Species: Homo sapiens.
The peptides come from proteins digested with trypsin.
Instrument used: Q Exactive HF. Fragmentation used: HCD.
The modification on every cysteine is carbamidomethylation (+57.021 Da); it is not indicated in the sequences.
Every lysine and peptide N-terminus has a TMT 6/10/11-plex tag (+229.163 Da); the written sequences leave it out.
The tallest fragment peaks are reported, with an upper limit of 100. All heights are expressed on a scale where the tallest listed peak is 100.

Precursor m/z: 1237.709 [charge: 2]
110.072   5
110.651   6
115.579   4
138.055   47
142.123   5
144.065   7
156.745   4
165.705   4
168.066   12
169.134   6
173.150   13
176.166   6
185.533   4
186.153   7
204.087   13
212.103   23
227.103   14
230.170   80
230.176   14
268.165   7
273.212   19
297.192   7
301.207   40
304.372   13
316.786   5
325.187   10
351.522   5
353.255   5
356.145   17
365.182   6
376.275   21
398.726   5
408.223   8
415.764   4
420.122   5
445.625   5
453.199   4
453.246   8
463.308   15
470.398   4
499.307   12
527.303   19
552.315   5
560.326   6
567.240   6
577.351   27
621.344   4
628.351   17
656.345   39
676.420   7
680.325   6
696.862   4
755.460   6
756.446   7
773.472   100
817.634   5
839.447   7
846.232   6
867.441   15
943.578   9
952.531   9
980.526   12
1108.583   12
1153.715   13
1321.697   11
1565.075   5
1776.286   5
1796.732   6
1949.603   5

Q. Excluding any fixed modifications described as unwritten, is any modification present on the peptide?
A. No modifications to list.

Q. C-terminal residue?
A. Lysine [K].

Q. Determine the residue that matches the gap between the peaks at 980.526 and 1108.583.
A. The step is 128.057; glutamine (Q) has residue mass 128.059 and matches it.

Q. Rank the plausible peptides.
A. APEEPNIQVNPLGIPVNSK
Reliability: firm, 99%
Alternative assignments: -

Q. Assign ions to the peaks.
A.
mz,ion
376.28,y1
463.31,y2
577.35,y3
676.42,y4
773.47,y5
943.58,y7
1153.72,y9
301.21,b1
527.30,b3
656.35,b4
867.44,b6
980.53,b7
1108.58,b8
1321.70,b10
560.33,y3-NH3
755.46,y5-H2O
756.45,y5-NH3
273.21,a1
499.31,a3
628.35,a4
839.45,a6
952.53,a7
212.10,int(PN)
227.10,int(PE)
268.17,int(PLG)
325.19,int(PNI)
356.15,int(PEE)
453.20,int(PEEP)
453.25,int(PNIQ)
552.32,int(PNIQV)
567.24,int(PEEPN)
680.33,int(PEEPNI)
230.17,tag ion

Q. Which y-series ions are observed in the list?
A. y1, y2, y3, y4, y5, y7 and y9.

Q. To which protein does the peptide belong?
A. Cell surface glycoprotein MUC18 (MCAM, P43121), residues 135 to 153.